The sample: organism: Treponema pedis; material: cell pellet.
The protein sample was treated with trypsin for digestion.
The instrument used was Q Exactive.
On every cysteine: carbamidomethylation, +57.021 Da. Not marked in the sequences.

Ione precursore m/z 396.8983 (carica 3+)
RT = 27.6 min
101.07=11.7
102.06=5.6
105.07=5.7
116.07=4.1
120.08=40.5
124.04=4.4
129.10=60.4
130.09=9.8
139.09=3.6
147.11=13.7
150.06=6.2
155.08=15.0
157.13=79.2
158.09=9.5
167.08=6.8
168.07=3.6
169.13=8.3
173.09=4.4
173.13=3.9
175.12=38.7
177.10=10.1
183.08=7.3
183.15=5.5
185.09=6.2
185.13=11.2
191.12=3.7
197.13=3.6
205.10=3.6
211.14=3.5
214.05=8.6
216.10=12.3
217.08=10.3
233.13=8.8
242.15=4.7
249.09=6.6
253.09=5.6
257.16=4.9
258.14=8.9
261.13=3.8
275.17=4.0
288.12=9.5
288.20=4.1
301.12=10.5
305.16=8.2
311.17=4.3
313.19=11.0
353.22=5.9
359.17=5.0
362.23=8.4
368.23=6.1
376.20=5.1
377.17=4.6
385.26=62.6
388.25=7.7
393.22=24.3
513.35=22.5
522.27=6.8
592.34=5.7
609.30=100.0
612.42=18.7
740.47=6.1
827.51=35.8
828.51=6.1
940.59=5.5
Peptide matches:
1) TM[Oxidation]ISQVKPIR: secure, 99%
Elemental formula: C51H93N15O15S | Protein match: Thioredoxin domain-containing protein (TPE_2389, S6A1R6) | Residues: 183-192 | Residues whose order the peaks leave open: T1-M2
Fragment ions:
101.07=11.7 <unassigned>
102.06=5.6 <unassigned>
105.07=5.7 <unassigned>
116.07=4.1 <unassigned>
120.08=40.5 <unassigned>
124.04=4.4 <unassigned>
129.10=60.4 <unassigned>
130.09=9.8 <unassigned>
139.09=3.6 <unassigned>
147.11=13.7 <unassigned>
150.06=6.2 <unassigned>
155.08=15.0 <unassigned>
157.13=79.2 <unassigned>
158.09=9.5 <y1-NH3+>
167.08=6.8 <unassigned>
168.07=3.6 <unassigned>
169.13=8.3 <unassigned>
173.09=4.4 <unassigned>
173.13=3.9 <unassigned>
175.12=38.7 <y1+>
177.10=10.1 <unassigned>
183.08=7.3 <unassigned>
183.15=5.5 <unassigned>
185.09=6.2 <b2-CH4SO+>
185.13=11.2 <unassigned>
191.12=3.7 <unassigned>
197.13=3.6 <unassigned>
205.10=3.6 <unassigned>
211.14=3.5 <unassigned>
214.05=8.6 <unassigned>
216.10=12.3 <unassigned>
217.08=10.3 <unassigned>
233.13=8.8 <unassigned>
242.15=4.7 <unassigned>
249.09=6.6 <b2+>
253.09=5.6 <unassigned>
257.16=4.9 <unassigned>
258.14=8.9 <unassigned>
261.13=3.8 <unassigned>
275.17=4.0 <unassigned>
288.12=9.5 <unassigned>
288.20=4.1 <y2+>
301.12=10.5 <unassigned>
305.16=8.2 <unassigned>
311.17=4.3 <unassigned>
313.19=11.0 <unassigned>
353.22=5.9 <unassigned>
359.17=5.0 <unassigned>
362.23=8.4 <y6-NH3++>
368.23=6.1 <y3-NH3+>
376.20=5.1 <unassigned>
377.17=4.6 <unassigned>
385.26=62.6 <y3+>
388.25=7.7 <unassigned>
393.22=24.3 <unassigned>
513.35=22.5 <y4+>
522.27=6.8 <unassigned>
592.34=5.7 <unassigned>
609.30=100.0 <unassigned>
612.42=18.7 <y5+>
740.47=6.1 <y6+>
827.51=35.8 <y7+>
828.51=6.1 <unassigned>
940.59=5.5 <y8+>